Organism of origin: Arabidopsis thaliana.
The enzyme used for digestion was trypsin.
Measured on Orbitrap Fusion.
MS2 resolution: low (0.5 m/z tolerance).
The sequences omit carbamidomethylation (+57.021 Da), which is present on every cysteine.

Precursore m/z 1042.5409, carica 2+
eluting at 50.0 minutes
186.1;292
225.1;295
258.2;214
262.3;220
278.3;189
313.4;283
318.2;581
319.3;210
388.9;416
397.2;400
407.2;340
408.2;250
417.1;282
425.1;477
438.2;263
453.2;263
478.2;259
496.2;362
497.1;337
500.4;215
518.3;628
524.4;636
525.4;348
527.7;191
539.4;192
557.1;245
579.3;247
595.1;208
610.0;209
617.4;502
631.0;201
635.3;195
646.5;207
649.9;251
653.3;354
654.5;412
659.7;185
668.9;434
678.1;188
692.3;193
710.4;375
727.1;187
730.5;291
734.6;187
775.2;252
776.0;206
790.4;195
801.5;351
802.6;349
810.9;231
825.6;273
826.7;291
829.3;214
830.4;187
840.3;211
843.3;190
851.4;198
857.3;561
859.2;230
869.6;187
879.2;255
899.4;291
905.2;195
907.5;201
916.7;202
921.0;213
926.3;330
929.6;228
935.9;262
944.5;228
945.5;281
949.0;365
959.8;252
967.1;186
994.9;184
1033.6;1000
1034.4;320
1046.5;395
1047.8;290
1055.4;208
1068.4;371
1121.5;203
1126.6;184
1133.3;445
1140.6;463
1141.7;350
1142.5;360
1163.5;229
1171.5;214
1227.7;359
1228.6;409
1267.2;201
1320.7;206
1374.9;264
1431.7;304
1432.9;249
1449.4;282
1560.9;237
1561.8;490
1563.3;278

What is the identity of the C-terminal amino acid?
That is lysine (K).

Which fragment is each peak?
[(1033.6, "parent-18^2"), (518.3, "y6"), (318.2, "y4"), (617.4, "y7"), (425.1, "b4"), (1140.6, "y12"), (397.2, "a4"), (710.4, "b7"), (1227.7, "y13"), (653.3, "b6"), (801.5, "y9"), (1141.7, "y12 iso1"), (407.2, "b4-18"), (926.3, "b9-18"), (1431.7, "y15"), (186.1, "y2-18"), (730.5, "y8"), (1374.9, "y14"), (1432.9, "y15 iso1"), (1560.9, "y16"), (944.5, "b9"), (829.3, "a8"), (635.3, "b6-18"), (692.3, "b7-18")]

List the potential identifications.
EASHVEGFSPELALVTVGGGK (99%)